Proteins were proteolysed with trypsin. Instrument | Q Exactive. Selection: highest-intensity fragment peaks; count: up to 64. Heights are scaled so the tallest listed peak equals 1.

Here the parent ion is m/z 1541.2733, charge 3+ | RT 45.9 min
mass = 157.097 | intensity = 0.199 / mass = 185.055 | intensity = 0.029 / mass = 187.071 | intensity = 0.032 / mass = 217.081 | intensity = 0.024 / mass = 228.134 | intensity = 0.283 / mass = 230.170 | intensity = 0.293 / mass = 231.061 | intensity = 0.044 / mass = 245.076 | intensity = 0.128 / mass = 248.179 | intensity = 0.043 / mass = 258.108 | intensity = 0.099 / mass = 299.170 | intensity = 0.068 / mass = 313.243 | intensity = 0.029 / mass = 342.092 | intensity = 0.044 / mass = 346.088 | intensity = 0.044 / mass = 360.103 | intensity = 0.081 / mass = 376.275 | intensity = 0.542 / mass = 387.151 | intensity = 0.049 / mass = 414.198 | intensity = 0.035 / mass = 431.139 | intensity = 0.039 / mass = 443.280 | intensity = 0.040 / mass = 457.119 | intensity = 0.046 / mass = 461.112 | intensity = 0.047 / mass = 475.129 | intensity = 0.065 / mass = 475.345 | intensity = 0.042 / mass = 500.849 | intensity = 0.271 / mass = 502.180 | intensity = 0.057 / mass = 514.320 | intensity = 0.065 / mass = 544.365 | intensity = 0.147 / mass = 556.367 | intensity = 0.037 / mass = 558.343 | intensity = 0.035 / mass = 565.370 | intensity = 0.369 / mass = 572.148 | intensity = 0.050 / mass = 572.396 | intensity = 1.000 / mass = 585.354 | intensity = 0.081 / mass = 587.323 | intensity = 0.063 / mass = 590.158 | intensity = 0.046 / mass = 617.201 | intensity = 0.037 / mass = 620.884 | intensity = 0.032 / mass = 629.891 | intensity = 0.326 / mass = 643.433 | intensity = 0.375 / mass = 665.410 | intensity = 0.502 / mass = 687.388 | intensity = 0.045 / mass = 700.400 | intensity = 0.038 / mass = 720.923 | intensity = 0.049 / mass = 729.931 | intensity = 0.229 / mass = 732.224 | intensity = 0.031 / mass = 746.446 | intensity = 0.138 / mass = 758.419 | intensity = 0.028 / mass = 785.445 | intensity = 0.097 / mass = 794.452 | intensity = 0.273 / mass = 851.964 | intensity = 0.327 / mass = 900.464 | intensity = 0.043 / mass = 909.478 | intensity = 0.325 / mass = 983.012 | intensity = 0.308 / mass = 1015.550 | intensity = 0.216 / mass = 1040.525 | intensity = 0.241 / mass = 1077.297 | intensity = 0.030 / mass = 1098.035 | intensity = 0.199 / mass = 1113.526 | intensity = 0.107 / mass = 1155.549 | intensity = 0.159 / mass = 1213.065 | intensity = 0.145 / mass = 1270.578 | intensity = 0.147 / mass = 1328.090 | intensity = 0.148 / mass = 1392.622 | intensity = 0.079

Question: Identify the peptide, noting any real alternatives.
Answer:
1. (+229.16)-ADEDDDDDDEEDDDEDDDDDDFDDEEAEEK(+229.16)APVK(+229.16), secure, 99%

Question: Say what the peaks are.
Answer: 376.275 [y(1) +K(+229.16)], 475.345 [y(2) +V], 572.396 [y(3) +P], 643.433 [y(4) +A], 500.849 [y(5)++ +K(+229.16)], 565.370 [y(6)++ +E], 629.891 [y(7)++ +E], 665.410 [y(8)++ +A], 729.931 [y(9)++ +E], 794.452 [y(10)++ +E], 851.964 [y(11)++ +D], 909.478 [y(12)++ +D], 983.012 [y(13)++ +F], 1040.525 [y(14)++ +D], 1098.035 [y(15)++ +D], 1155.549 [y(16)++ +D], 1213.065 [y(17)++ +D], 1270.578 [y(18)++ +D], 1328.090 [y(19)++ +D], 1392.622 [y(20)++ +E], 556.367 [y(6)-H2O++], 620.884 [y(7)-H2O++], 720.923 [y(9)-H2O++], 785.445 [y(10)-H2O++], 217.081 [internal-DE-CO], 231.061 [internal-DD], 245.076 [internal-DE], 342.092 [internal-DED-H2O], 346.088 [internal-DDD], 360.103 [internal-DED], 461.112 [internal-DDDD], 475.129 [internal-DEDD], 558.343 [internal-EK(+229.16)A], 687.388 [internal-AEEK(+229.16)], 230.170 [cleaved tag]